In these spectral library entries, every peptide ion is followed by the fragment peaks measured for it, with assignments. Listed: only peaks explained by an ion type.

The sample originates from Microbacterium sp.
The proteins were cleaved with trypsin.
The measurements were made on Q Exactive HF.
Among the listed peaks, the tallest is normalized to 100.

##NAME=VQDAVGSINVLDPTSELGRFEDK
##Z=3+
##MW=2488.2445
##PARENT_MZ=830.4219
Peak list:
186.123 = 5 <internal NV-CO>
187.071 = 5 <internal DA>
211.108 = 32 <b2-NH3>
214.119 = 5 <internal NV>
228.134 = 60 <b2>
244.093 = 21 <internal QD>
262.139 = 6 <y2>
286.139 = 15 <internal DAV>
315.130 = 15 <internal QDA>
315.167 = 4 <a3>
326.133 = 4 <b3-NH3>
327.201 = 4 <internal INV>
343.161 = 43 <b3>
386.204 = 6 <a4>
397.169 = 7 <b4-NH3>
414.197 = 30 <b4>
751.376 = 6 <y6>
988.993 = 13 <y18++>
1080.526 = 5 <y9>
1131.561 = 4 <y21++>
1132.064 = 7 <y21++ iso1>
1278.631 = 100 <y11>
1393.671 = 28 <y12>
1506.736 = 30 <y13>
1605.800 = 5 <y14>
1720.867 = 6 <b17-H2O>
END
Estimated confidence: secure, 99%

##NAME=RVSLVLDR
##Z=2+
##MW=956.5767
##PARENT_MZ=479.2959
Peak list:
72.081 = 10 <V immonium>
86.097 = 39 <L/I immonium>
112.087 = 22 <R-NH3 immonium>
157.108 = 8 <y1-H2O>
158.092 = 6 <y1-NH3>
175.119 = 100 <y1>
273.119 = 9 <y2-NH3>
456.291 = 7 <b4>
470.784 = 25 <parent-NH3++>
555.362 = 23 <b5>
668.447 = 9 <b6>
702.421 = 11 <y6>
766.438 = 6 <b7-NH3>
783.473 = 43 <b7>
801.480 = 18 <y7>
END
Estimated confidence: secure, 99%

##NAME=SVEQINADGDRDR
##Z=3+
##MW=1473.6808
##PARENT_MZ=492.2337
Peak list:
159.113 = 100 <a2>
175.118 = 20 <y1>
187.108 = 19 <b2>
240.098 = 6 <internal EQ-H2O>
258.108 = 6 <internal EQ>
290.146 = 3 <y2>
309.653 = 4 <y5++>
459.706 = 6 <y8++>
516.249 = 5 <y9++>
644.796 = 14 <y11++>
END
Estimated confidence: secure, 99%